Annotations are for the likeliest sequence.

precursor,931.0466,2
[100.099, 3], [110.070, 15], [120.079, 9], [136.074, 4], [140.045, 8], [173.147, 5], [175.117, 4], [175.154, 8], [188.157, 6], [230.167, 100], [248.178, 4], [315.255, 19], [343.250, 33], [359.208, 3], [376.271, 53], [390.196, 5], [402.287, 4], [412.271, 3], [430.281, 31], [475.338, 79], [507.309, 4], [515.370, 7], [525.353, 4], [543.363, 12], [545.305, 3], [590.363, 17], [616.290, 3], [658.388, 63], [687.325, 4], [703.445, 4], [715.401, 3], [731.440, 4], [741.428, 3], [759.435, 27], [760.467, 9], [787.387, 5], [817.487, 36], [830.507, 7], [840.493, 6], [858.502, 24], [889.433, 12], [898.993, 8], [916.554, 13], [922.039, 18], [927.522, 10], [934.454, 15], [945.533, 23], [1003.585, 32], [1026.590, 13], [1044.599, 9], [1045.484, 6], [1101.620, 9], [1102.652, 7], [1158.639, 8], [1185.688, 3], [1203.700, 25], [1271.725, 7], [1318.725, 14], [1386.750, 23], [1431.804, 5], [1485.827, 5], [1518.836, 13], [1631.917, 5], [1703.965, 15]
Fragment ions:
376.271 → y(1)+ +K(tmt)
475.338 → y(2)+ +V
590.363 → y(3)+ +D
703.445 → y(4)+ +I
760.467 → y(5)+ +G
817.487 → y(6)+ +G
916.554 → y(7)+ +V
1003.585 → y(8)+ +S
1102.652 → y(9)+ +V
1203.700 → y(10)+ +T
1318.725 → y(11)+ +D
1431.804 → y(12)+ +I
1518.836 → y(13)+ +S
343.250 → b(1)+ +(tmt)-L
430.281 → b(2)+ +S
543.363 → b(3)+ +I
658.388 → b(4)+ +D
759.435 → b(5)+ +T
858.502 → b(6)+ +V
945.533 → b(7)+ +S
1044.599 → b(8)+ +V
1101.620 → b(9)+ +G
1158.639 → b(10)+ +G
1271.725 → b(11)+ +I
1386.750 → b(12)+ +D
1485.827 → b(13)+ +V
1185.688 → y(10)-H2O+
412.271 → b(2)-H2O+
525.353 → b(3)-H2O+
741.428 → b(5)-H2O+
840.493 → b(6)-H2O+
927.522 → b(7)-H2O+
1026.590 → b(8)-H2O+
315.255 → a(1)+
402.287 → a(2)+
515.370 → a(3)+
731.440 → a(5)+
830.507 → a(6)+
922.039 → precursor-H2O++
230.167 → intact tag
ID: (tmt)-LSIDTVSVGGIDVK(tmt)
Estimated probability: 0.99
Not ruled out: none found
Modified residues: a TMT 6/10/11-plex tag on the N-terminus and a TMT 6/10/11-plex tag on K14 | Calculated mass: 1860.0974 Da | Precursor error: -10.1 ppm | Matched intensity: 83% | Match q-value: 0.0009 | Protein: Peptidase A1 domain-containing protein (NEMVEDRAFT_v1g81470, A7RH56) | Location: 123-136 | Species: Nematostella vectensis | Peptide ends: one end was not made by the enzyme

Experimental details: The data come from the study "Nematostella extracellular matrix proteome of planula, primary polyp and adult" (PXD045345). The biological source of the sample is Nematostella vectensis. Experimental condition: material: decellularized mesoglea (extracellular matrix). The proteins had been digested by trypsin. MS used: Q Exactive.